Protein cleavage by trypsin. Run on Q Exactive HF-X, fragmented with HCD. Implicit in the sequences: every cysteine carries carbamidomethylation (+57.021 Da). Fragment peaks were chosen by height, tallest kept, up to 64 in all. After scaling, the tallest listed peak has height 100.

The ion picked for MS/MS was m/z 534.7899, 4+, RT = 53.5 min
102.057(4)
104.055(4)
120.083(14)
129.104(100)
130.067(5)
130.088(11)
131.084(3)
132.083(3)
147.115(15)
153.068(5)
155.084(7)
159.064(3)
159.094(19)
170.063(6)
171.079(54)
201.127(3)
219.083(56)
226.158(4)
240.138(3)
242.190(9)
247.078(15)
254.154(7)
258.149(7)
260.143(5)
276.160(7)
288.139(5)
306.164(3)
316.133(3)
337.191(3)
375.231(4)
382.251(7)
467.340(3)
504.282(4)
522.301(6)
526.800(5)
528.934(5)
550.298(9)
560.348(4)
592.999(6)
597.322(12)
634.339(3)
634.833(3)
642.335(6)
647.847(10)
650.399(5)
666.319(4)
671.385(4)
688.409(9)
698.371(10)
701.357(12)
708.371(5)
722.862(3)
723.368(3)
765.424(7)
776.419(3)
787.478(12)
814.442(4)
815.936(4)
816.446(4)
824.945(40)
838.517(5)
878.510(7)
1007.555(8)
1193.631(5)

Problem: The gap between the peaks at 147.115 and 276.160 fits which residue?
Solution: Gap 129.045: glutamate (E), residue mass 129.043.

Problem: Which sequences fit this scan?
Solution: DMIKPGVTTWEIDKFVEK [99%]

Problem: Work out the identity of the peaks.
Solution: y1 147.12, y2 276.16, y3 375.23, y4 522.30, y5 650.40, y6 765.42, y7 878.51, y8 1007.56, y8(2+) 504.28, y9 1193.63, y9(2+) 597.32, y10(2+) 647.85, y11(2+) 698.37, y13(2+) 776.42, y14(2+) 824.95, y14(3+) 550.30, y15(3+) 593.00, b2 247.08, b6 642.34, y1-H2O 129.10, y1-NH3 130.09, y2-H2O 258.15, y14-H2O(2+) 815.94, a2 219.08, int. PG 155.08, int. VT 201.13, int. KP 226.16, int. IK 242.19, int. PGV 254.15, int. TW-CO 260.14, int. TW 288.14, int. WE 316.13, int. KPGV 382.25, immonium E 102.06, immonium M 104.06, immonium F 120.08, immonium W 159.09
Looks chimeric with: KDTLNEIVQNLSVK/3 at m/z 534.31, with y5 560.35, y6 688.41, b6 701.36, y7 787.48, b7 814.44